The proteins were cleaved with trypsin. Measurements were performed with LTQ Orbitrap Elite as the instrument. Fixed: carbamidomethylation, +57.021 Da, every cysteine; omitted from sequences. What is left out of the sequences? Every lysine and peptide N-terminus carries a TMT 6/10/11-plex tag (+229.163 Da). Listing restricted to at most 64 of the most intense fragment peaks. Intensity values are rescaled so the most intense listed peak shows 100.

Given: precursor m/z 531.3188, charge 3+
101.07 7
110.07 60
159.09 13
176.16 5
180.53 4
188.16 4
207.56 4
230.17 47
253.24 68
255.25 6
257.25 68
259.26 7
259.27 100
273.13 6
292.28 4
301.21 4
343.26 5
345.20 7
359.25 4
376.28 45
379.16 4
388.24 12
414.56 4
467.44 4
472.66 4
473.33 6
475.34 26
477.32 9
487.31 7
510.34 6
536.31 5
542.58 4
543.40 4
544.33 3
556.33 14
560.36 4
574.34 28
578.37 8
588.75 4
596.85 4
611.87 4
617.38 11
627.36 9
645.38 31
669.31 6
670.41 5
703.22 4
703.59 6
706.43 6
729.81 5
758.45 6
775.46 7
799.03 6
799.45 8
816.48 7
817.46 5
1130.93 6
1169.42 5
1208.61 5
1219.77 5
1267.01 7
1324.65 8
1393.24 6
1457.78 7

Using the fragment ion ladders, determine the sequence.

With a charge of 3+, the precursor at m/z 531.3188 amounts to 1590.935 Da as a neutral molecule.

The y ladder begins at 19.018 (water plus a proton) and is read from the C-terminus:
y1 376.28: +357.26 = K(+229.16)
y2 477.32: +101.04 = T
y3 578.37: +101.05 = T
y4 706.43: +128.06 = Q
Last y ion to MH+: 885.51 = residues not identified by this step

b ions, from the N-terminus, starting at a proton (1.007):
b1 301.21: +300.20 = A with the terminal +229.16
b2 388.24: +87.03 = S
b3 487.31: +99.07 = V
b4 574.34: +87.03 = S
b5 645.38: +71.04 = A
b6 758.45: +113.07 = L/I

From b 758.45, y 706.43 and the neutral mass: 128.07 = Q

ASVSAIQQTTK matches; calculated mass 1590.935 Da. Telling L from I takes more than these masses.

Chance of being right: 0.99
Assigned peaks:
230.17: cleaved tag
376.28: y1
645.38: b5
574.34: b4
556.33: b4-H2O
388.24: b2
617.38: a5
477.32: y2
627.36: b5-H2O
578.37: y3
101.07: Imm-Q
487.31: b3
816.48: y5-H2O
706.43: y4
758.45: b6
817.46: y5-NH3
560.36: y3-H2O
301.21: b1
359.25: y1-NH3